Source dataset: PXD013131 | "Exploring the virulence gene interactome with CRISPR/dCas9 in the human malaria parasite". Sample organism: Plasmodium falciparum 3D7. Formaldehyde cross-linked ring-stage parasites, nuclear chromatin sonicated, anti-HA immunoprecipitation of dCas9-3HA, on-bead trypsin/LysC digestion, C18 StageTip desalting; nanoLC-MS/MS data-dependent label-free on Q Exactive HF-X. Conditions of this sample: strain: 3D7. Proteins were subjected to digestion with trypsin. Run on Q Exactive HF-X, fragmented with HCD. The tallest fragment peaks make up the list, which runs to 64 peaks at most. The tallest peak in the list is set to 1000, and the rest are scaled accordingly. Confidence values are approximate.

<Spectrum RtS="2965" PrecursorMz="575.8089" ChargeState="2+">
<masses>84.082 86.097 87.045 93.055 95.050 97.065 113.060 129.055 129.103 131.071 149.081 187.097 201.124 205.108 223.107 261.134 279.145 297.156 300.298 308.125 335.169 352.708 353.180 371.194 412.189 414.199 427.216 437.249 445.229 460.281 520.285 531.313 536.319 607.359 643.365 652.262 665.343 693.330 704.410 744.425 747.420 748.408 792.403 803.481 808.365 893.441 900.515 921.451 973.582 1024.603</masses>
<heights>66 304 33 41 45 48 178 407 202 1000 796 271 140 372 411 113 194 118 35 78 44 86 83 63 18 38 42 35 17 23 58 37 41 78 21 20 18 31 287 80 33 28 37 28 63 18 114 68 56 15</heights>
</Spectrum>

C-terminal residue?
K = lysine.

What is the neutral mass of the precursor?
M = (m/z − 1.00728) × 2 = 1149.603 Da.

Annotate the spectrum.
ion	m/z
a2	223.107
L/I immonium	86.097
y1-H2O	129.103
y2-NH3	201.124
y9	900.515
y7	744.425
b3	308.125
K-NH3 immonium	84.082
y5	531.313
y4	460.281

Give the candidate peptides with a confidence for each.
SYGVNVAEIAK - high, 98%